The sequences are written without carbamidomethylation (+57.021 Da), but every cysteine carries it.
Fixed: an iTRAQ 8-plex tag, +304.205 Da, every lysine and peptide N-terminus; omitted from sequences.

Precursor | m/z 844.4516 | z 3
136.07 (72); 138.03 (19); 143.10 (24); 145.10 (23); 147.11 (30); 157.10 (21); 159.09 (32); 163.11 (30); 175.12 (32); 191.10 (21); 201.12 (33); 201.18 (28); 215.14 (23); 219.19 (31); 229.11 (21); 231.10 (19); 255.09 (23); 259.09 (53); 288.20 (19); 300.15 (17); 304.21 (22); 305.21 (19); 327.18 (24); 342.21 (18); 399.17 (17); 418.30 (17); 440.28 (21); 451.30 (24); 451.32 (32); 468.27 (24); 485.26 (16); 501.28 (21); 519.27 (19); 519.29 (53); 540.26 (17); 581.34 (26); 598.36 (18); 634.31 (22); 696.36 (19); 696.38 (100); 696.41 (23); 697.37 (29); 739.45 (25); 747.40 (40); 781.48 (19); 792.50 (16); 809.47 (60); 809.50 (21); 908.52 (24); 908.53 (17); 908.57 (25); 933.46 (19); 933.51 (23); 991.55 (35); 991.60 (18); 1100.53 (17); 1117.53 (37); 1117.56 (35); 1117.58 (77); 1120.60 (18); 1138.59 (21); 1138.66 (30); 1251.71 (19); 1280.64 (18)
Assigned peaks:
288.20	y2
519.29	y5
634.31	y6
747.40	y7
933.46	y8
1117.56	y10
1280.64	y11
697.37	y12++
468.27	b1
696.38	b3
809.47	b4
908.53	b5
1251.71	b8
501.28	y5-H2O
1100.53	y10-NH3
1120.60	b7-H2O
440.28	a1
781.48	a4
136.07	Imm-Y
305.21	intact tag
Proposed sequence: YIDIVTELYPSWLDGSSLR 99%
Mods: only the fixed ones
Elemental formula: C110[13C]7H179N26[15N]O35
Calculated mass: 2530.3262 Da
Matched intensity: 36%
Bonds covered: 12 of 18
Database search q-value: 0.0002
Measured neutral mass: 2530.333 Da
Residues the ladder does not order: I2-D3, T6-E7, P10-S11, G15-S17, L18-R19

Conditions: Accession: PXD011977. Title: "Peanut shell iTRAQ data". The sample is from Arachis hypogaea. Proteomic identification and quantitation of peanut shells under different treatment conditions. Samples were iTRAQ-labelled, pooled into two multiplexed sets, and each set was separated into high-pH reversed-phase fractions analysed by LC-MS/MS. Conditions of this sample: run type: fraction series; material: shell; extract: high-pH reversed-phase peptide fraction; itraq channels: mixed treatment conditions. Proteolysis: trypsin. Note that the instrument was TripleTOF 5600.